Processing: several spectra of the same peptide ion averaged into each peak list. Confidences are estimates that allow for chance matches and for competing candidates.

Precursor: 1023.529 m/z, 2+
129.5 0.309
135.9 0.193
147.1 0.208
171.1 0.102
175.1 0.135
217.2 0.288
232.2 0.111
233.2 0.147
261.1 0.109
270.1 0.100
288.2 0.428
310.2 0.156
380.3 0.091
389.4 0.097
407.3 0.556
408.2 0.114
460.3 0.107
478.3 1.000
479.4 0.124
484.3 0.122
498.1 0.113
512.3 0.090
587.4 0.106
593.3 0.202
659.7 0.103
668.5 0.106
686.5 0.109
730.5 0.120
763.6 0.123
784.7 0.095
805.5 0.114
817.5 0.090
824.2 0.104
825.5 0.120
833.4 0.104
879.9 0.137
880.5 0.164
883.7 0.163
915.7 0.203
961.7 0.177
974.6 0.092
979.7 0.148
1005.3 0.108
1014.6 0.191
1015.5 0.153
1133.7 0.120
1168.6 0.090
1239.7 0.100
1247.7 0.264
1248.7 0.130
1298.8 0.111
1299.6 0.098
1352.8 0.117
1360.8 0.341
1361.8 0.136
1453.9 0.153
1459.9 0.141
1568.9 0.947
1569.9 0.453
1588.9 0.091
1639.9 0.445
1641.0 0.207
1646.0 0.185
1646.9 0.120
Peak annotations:
147.1 y1
217.2 b2
270.1 b3-H2O
288.2 b3
310.2 y2
389.4 y3-H2O
407.3 y3
408.2 y3 M+1
460.3 y4-H2O
478.3 y4
479.4 y4 M+1
587.4 b6
593.3 y5
668.5 b7-H2O
686.5 b7
730.5 y13 2+
805.5 y7
915.7 y17 2+
961.7 y8
1014.6 parent-H2O 2+
1133.7 y10
1247.7 y11
1248.7 y11 M+1
1360.8 y12
1361.8 y12 M+1
1453.9 b14
1459.9 y13
1568.9 b15
1569.9 b15 M+1
1588.9 y14
1639.9 b16
1641.0 b16 M+1
1646.0 y15
1646.9 y15 M+1
Best match: SEALGEVLNGDRLVDAPYK
Certainty: 99%
Other candidates: none
PTMs: none; Elemental formula: C89H144N24O31; Monoisotopic mass: 2045.0429 Da; Matched intensity: 69%; Residues whose order the peaks leave open: S1-E2, G10-D11, L13-V14

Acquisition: Species: Zea mays. Dissociation method: HCD. Low-resolution MS/MS; allow 0.5 m/z on fragment masses.